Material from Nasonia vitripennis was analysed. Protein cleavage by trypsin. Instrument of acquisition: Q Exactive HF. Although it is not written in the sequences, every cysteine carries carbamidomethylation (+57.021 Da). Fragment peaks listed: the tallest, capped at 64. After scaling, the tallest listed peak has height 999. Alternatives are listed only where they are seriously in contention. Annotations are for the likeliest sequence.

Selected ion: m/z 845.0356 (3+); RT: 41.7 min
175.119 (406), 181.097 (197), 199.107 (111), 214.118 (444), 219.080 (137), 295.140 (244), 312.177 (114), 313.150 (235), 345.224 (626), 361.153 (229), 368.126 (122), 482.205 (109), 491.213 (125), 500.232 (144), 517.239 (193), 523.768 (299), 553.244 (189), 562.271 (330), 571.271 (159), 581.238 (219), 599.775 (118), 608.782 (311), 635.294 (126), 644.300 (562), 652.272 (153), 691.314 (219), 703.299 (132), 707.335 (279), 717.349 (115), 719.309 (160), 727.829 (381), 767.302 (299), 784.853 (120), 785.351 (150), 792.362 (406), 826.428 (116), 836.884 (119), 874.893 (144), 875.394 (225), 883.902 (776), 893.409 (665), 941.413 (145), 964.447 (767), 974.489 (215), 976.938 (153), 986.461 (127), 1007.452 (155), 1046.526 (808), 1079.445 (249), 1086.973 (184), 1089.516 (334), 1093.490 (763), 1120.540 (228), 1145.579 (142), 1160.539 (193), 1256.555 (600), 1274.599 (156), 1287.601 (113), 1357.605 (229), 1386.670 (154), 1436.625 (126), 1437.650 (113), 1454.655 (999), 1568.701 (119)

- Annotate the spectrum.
  175.119 → y1
312.177 → y2
562.271 → y4
691.314 → y5
792.362 → y6
893.409 → y7
964.447 → y8
1093.490 → y9
1256.555 → y10
1357.605 → y11
1454.655 → y12
727.829 → y12²⁺
1568.701 → y13
784.853 → y13²⁺
883.902 → y15²⁺
941.413 → y16²⁺
976.938 → y17²⁺
1086.973 → y19²⁺
214.118 → b3
361.153 → b4
581.238 → b6
652.272 → b7
767.302 → b8
1079.445 → b11
875.394 → y7-H2O
874.893 → y15-H2O²⁺
517.239 → b6-CH4SO
703.299 → b8-CH4SO
553.244 → a6
181.097 → internal-PT-H2O
199.107 → internal-PT
219.080 → internal-AM[Oxidation]
295.140 → internal-PTN-H2O
313.150 → internal-PTN
368.126 → internal-M[Oxidation]GY
491.213 → internal-PTYE
785.351 → y13²⁺ M+1

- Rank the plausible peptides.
  AAAM[Oxidation]GYADPTNPTYEATTESYHR (almost certain, 99%)
Likely also present: VGIM[Oxidation]NADGTVNEEVAR (2+, m/z 845.91): y3 345.224, y6 717.349, y9 974.489, y10 1089.516, y12 1274.599